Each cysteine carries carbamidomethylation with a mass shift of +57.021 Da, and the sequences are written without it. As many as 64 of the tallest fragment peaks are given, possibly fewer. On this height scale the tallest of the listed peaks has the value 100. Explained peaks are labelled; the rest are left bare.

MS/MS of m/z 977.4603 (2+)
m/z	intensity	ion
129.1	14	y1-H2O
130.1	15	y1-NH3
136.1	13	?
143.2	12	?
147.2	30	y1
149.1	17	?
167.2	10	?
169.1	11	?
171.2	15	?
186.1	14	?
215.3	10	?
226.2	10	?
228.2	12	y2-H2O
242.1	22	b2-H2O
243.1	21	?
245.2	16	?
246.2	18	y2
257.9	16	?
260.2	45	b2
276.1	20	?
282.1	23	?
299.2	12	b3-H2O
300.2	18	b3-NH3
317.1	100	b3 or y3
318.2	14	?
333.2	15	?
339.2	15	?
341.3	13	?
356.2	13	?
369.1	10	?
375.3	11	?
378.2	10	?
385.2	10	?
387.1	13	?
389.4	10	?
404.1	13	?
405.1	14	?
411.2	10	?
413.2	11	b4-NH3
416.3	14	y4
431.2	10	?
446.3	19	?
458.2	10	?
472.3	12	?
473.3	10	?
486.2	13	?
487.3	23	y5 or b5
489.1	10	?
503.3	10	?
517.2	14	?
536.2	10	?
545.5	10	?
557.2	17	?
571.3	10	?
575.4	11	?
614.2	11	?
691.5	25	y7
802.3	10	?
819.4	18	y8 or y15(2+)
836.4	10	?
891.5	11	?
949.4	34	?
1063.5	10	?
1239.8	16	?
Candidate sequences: {"MQGLGCDEMLQGFAVAVK": "almost certain"}
PTMs: only the fixed ones
Calculated monoisotopic mass: 1952.9158 Da
Error: -5.0 ppm
Intensity explained: 37%
Backbone bonds with an ion: 5 of 17
From protein: Glutathione reductase, mitochondrial (GSR, P00390)
Neutral mass: 1952.906 Da
Specificity: one end was not made by the enzyme
Residues whose order the peaks leave open: M1-Q2, G3-Q11, G12-A14, V15-A16

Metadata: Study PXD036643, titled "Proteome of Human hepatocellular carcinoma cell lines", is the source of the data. Sample: Homo sapiens. Recorded for this sample: run type: fraction series; strain: HCCLM3; material: cultured cells; health: hepatocellular carcinoma; medium: DMEM with 10% fetal bovine serum; extract: whole-cell lysate tryptic peptides, high-pH reversed-phase fractionated; fraction: 6. Proteolysis was carried out with trypsin. Acquired on Q Exactive HF with HCD. Low-resolution MS/MS; allow 0.5 m/z on fragment masses.